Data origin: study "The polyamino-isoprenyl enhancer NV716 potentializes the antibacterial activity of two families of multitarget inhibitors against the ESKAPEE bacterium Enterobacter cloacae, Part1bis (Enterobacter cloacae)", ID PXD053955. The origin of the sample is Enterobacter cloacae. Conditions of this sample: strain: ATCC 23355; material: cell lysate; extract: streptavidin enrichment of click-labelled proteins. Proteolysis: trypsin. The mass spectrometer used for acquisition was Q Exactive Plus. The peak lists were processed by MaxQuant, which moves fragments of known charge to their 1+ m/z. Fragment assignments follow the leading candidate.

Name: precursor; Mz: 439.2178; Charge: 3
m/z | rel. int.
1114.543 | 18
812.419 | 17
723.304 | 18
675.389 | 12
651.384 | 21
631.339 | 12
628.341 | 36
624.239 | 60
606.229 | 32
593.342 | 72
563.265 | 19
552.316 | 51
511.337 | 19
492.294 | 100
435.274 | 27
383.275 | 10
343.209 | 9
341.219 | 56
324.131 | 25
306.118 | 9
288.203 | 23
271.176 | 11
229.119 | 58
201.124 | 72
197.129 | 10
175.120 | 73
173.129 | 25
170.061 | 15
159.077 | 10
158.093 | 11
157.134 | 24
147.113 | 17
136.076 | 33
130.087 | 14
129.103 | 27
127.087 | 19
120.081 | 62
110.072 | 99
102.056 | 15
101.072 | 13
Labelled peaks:
  175.12 y1 +R
  288.20 y2 +I
  435.27 y3 +F
  492.29 y4 +G
  593.34 y5 +T
  324.13 b2 +EH[+57.0215]
  624.24 b5 +NAD
  723.30 b6 +V
  158.09 y1-NH3
  271.18 y2-NH3
  675.39 y6-NH3
  306.12 b2-H2O
  606.23 b5-H2O
  102.06 a1
  159.08 TG internal
  173.13 VT-CO internal
  201.12 VT internal
  110.07 H immonium
  120.08 F immonium
Possible peptides:
* EH[+57.0215]NADVTGFIR | 0.30
* E[+57.0215]HNADVTGFIR | 0.25
* [+57.0215]-EHNADVTGFIR | 0.15
Localization is not certain.
Neutral mass: 1314.632 Da